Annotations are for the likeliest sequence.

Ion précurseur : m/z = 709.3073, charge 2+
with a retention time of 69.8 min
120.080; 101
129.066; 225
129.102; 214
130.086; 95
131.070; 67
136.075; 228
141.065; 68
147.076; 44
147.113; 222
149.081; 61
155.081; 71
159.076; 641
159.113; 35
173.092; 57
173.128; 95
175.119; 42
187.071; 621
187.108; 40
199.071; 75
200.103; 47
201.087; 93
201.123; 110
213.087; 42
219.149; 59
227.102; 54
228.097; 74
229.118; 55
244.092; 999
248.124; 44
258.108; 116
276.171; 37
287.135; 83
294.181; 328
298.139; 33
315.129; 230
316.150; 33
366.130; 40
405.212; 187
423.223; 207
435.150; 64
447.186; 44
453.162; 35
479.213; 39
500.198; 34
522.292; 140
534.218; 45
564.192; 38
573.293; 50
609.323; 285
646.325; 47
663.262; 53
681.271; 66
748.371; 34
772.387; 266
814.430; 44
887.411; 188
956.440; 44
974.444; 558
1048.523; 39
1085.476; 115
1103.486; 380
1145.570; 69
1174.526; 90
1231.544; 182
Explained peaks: y1 +K (147.113); y2 +F (294.181); y3 +E (423.223); y4 +V (522.292); y5 +S (609.323); y6 +Y (772.387); y7 +D (887.411); y8 +S (974.444); y9 +E (1103.486); y10 +A (1174.526); y11 +G (1231.544); b2 +DA (187.071); b3 +G (244.092); b4 +A (315.129); y1-H2O (129.102); y1-NH3 (130.086); y2-H2O (276.171); y3-H2O (405.212); y8-H2O (956.440); y8-NH3²⁺ (479.213); y9-H2O (1085.476); a2 (159.076); a4 (287.135); int AG (129.066); int SV-CO (159.113); int AE-CO (173.092); int SV (187.108); int AGA (200.103); int AE (201.087); int VE-CO (201.123); int VE (229.118); int GAE (258.108); int SVE-H2O (298.139); int SVE (316.150); int SDY (366.130); int SDYS (453.162); imm. F (120.080); imm. Y (136.075)
Ranked matches:
  DAGAESDYSVEFK (99%)
Modifications: none | Chemical formula: C61H88N14O25 | Matched intensity: 84% | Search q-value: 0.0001 | Precursor neutral mass: 1416.600 Da | Residues whose order the peaks leave open: D1-A2

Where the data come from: The sample was obtained from Marchantia polymorpha. Digested with trypsin. Instrument: Orbitrap Exploris 480; fragmentation: HCD.